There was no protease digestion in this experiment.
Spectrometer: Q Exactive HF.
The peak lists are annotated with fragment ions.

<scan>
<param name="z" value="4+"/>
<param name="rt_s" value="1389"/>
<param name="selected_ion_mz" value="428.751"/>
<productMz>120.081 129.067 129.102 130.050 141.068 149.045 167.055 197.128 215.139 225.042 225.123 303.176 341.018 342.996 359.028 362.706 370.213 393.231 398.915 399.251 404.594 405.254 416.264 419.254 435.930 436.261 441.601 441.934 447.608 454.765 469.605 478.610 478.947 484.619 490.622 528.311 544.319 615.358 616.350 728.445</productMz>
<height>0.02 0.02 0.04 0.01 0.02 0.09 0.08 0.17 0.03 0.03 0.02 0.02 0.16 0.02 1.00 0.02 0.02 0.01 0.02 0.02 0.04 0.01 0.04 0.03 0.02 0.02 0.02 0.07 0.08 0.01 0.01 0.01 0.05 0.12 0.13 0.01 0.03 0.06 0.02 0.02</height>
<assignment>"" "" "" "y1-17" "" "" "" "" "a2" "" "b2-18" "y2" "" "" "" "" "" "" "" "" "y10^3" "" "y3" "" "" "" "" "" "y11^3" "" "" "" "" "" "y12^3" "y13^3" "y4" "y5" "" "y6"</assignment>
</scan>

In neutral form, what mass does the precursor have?
Result 1710.975 Da; calc: (m/z − 1.00728) × 4.

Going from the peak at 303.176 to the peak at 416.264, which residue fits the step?
The two peaks differ by 113.088; this matches leucine or isoleucine (L/I), residue mass 113.084.

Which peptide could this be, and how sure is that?
ELEEARKKLAQIRQ
Chance of being right: 99%
Also possible: none in contention

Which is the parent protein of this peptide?
Talin-1 (TLN1, Q9Y490), residues 2514 to 2527 (other genes whose proteins hold it: 1).